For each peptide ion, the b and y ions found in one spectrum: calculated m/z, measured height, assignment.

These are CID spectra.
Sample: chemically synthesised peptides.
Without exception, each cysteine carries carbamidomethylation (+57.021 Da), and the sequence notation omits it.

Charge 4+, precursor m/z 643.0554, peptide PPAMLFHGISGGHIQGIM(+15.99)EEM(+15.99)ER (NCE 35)
195.1128 (1.52%)(b2)  226.1021 (1.22%)(y3++)
266.1499 (1.82%)(b3)  290.6234 (0.27%)(y4++)
304.1616 (2.02%)(y2)  355.1447 (2.51%)(y5++)
397.7045 (42.24%)(b7++)  426.2153 (33.18%)(b8++)
428.6624 (13.93%)(y6++)  434.8853 (15.82%)(b13+++)
451.1969 (7.95%)(y3)  468.8797 (16.65%)(y11+++)
472.5799 (10.02%)(b14+++)  482.7573 (21.64%)(b9++)
485.2044 (6.04%)(y7++)  510.2745 (7.78%)(b5)
515.2661 (55.32%)(b15+++)  526.2733 (9.39%)(b10++)
534.2733 (62.94%)(b16+++)  554.7841 (3.93%)(b11++)
571.9680 (19.69%)(b17+++)  577.7444 (12.94%)(y9++)
580.2396 (13.53%)(y4)  583.2948 (6.98%)(b12++)
592.6066 (3.42%)(y16+++)  620.9798 (28.66%)(b18+++)
634.2865 (65.48%)(y10++)  651.8242 (43.63%)(b13++)
657.3429 (19.69%)(b6)  687.3157 (4.14%)(y18+++)
702.8159 (5.12%)(y11++)  707.0082 (5.97%)(b20+++)
708.3663 (8.72%)(b14++)  709.2821 (24.08%)(y5)
725.0104 (3.92%)(y19+++)  731.3267 (3.34%)(y12++)
756.0200 (7.31%)(b21+++)  759.8374 (10.53%)(y13++)
768.6905 (9.23%)(y20+++)  772.3956 (12.05%)(b15++)
792.3696 (30.98%)(y21+++)  794.4018 (13.16%)(b7)
799.0342 (2.18%)(b22+++)  800.9063 (18.43%)(b16++)
803.3534 (79.30%)(y14++)  824.7205 (100.00%)(y22+++)
851.4233 (4.91%)(b8)  856.3175 (46.04%)(y6)
857.4483 (19.68%)(b17++)  859.8954 (13.42%)(y15++)
888.4062 (57.18%)(y16++)  930.9660 (2.20%)(b18++)
956.9357 (7.71%)(y17++)  964.5073 (3.68%)(b9)
969.4016 (4.38%)(y7)  995.4873 (1.66%)(b19++)
1026.4231 (26.46%)(y8)  1030.4698 (2.80%)(y18++)
1051.5393 (2.23%)(b10)  1087.0118 (1.56%)(y19++)
1108.5608 (1.47%)(b11)  1133.5264 (0.53%)(b21++)
1152.5321 (1.06%)(y20++)  1154.4817 (5.90%)(y9)
1165.5823 (3.04%)(b12)  1267.5657 (2.16%)(y10)
1302.6412 (0.50%)(b13)  1404.6246 (0.69%)(y11)

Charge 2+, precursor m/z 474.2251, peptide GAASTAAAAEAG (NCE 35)
129.0659 (0.07%)(b2)  147.0764 (11.26%)(y2)
200.1030 (3.20%)(b3)  276.1190 (19.68%)(y3)
287.1350 (5.18%)(b4)  347.1561 (46.19%)(y4)
388.1827 (5.65%)(b5)  418.1932 (76.37%)(y5)
489.2303 (22.62%)(y6)  530.2569 (66.70%)(b7)
560.2675 (9.04%)(y7)  601.2940 (72.95%)(b8)
661.3151 (10.59%)(y8)  672.3311 (57.57%)(b9)
748.3472 (6.45%)(y9)  801.3737 (100.00%)(b10)
819.3843 (1.67%)(y10)  872.4108 (2.75%)(b11)

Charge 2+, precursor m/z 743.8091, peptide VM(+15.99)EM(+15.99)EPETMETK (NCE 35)
247.1111 (14.76%)(b2)  248.1605 (10.32%)(y2)
369.6706 (0.37%)(y6++)  376.1537 (18.30%)(b3)
377.2031 (11.18%)(y3)  418.1969 (1.04%)(y7++)
508.2436 (16.67%)(y4)  523.1891 (10.30%)(b4)
556.2360 (0.79%)(y9++)  609.2913 (16.16%)(y5)
620.7572 (8.61%)(y10++)  652.2317 (32.89%)(b5)
694.2749 (42.38%)(y11++)  738.3339 (0.48%)(y6)
749.2844 (0.18%)(b6)  835.3866 (98.00%)(y7)
878.3270 (9.44%)(b7)  964.4292 (33.33%)(y8)
979.3747 (8.08%)(b8)  1110.4152 (13.92%)(b9)
1111.4646 (38.40%)(y9)  1239.4578 (15.20%)(b10)
1240.5072 (100.00%)(y10)  1340.5055 (6.05%)(b11)
1387.5426 (0.20%)(y11)

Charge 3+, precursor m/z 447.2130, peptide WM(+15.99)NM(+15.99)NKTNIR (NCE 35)
175.1190 (3.22%)(y1)  252.1505 (3.99%)(y4++)
288.2030 (3.29%)(y2)  316.1979 (2.05%)(y5++)
334.1220 (7.70%)(b2)  373.2194 (4.01%)(y6++)
402.2459 (18.23%)(y3)  446.7371 (1.23%)(y7++)
469.6966 (2.00%)(b7++)  503.7585 (72.95%)(y8++)
526.7180 (1.20%)(b8++)  577.2762 (100.00%)(y9++)
583.2601 (2.47%)(b9++)  595.2003 (1.70%)(b4)
631.3886 (1.51%)(y5)  709.2432 (1.44%)(b5)
745.4315 (1.27%)(y6)  837.3382 (0.79%)(b6)
892.4669 (0.06%)(y7)  938.3859 (0.09%)(b7)